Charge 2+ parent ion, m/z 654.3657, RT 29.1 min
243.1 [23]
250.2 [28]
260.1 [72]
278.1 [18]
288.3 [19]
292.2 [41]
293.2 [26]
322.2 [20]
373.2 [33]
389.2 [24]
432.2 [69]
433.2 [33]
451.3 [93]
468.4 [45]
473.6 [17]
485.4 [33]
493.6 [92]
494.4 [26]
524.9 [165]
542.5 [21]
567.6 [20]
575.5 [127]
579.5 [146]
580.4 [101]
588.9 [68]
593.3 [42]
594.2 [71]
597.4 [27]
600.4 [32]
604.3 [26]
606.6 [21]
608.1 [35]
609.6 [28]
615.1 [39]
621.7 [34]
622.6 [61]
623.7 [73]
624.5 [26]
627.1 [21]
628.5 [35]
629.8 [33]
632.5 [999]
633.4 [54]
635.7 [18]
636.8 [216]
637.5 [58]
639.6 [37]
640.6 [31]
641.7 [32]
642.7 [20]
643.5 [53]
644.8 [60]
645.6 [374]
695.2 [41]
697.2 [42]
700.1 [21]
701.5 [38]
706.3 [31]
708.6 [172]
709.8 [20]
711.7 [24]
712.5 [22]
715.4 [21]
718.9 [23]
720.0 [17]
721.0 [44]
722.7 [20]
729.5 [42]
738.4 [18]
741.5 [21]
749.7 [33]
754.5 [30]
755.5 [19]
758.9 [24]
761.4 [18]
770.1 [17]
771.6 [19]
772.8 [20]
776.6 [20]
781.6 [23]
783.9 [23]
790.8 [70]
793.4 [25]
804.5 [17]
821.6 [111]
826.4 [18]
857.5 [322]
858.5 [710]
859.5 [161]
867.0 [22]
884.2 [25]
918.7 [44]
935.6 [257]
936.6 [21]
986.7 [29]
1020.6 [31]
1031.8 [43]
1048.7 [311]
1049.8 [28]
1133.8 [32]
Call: MQINLEKYIR, 0.99
PTMs: none | Chemical formula: C58H98N16O16S | Theoretical neutral mass: 1306.7067 Da | Precursor error: +7.7 ppm | Matched intensity: 32% | Bonds covered: 7 of 9 | Measured neutral mass: 1306.717 Da | Stretches of unproven order: M1-Q2, I9-R10
Matched peaks: 243.1 is b2-NH3, 260.1 is b2, 288.3 is y2, 373.2 is b3, 451.3 is y3, 524.9 is y8++, 579.5 is y4, 600.4 is b5, 645.6 is precursor-H2O++, 708.6 is y5, 709.8 is y5 13C, 729.5 is b6, 821.6 is y6, 857.5 is b7, 935.6 is y7, 936.6 is y7 13C, 1020.6 is b8, 1048.7 is y8, 1049.8 is y8 13C

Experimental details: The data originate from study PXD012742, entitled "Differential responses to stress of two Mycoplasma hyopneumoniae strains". Organisms in this study: Mesomycoplasma hyopneumoniae J and Mesomycoplasma hyopneumoniae 7448. Sample conditions: strain: 7448; treatment: control (no stress). Proteins were proteolysed with trypsin. Acquisition: CID on LTQ Orbitrap Elite. Fragment m/z values are accurate only to about 0.5.